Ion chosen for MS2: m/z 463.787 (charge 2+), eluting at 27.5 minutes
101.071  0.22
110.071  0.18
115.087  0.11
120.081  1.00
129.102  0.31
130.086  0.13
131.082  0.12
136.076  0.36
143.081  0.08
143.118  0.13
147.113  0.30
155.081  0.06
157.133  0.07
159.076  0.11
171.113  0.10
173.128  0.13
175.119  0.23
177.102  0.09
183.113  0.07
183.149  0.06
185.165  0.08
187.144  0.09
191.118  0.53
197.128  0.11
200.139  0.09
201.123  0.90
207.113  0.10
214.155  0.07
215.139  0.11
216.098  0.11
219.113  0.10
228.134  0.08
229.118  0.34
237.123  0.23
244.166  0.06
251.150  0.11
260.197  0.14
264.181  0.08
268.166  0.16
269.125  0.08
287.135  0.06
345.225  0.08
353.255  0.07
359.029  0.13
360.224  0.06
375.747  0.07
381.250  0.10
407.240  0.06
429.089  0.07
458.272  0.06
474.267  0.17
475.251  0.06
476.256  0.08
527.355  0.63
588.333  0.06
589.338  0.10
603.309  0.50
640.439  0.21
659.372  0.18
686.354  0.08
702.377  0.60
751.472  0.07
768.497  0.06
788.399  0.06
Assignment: ASQIPGIIK
Certainty: 98%
Could also be: none in contention
Chemical formula: C42H75N11O12
Precursor neutral mass: 925.559 Da
Stretches of unproven order: A1-S2, P5-I7
Fragment annotation: 147.113 is y1 | 260.197 is y2 | 527.355 is y5 | 264.181 is y5^2+ | 640.439 is y6 | 768.497 is y7 | 159.076 is b2 | 287.135 is b3 | 129.102 is y1-18 | 130.086 is y1-17 | 751.472 is y7-17 | 269.125 is b3-18 | 131.082 is a2 | 101.071 is imm(Q)

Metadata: The peptides result from digestion with trypsin. Setup: Orbitrap Fusion, HCD.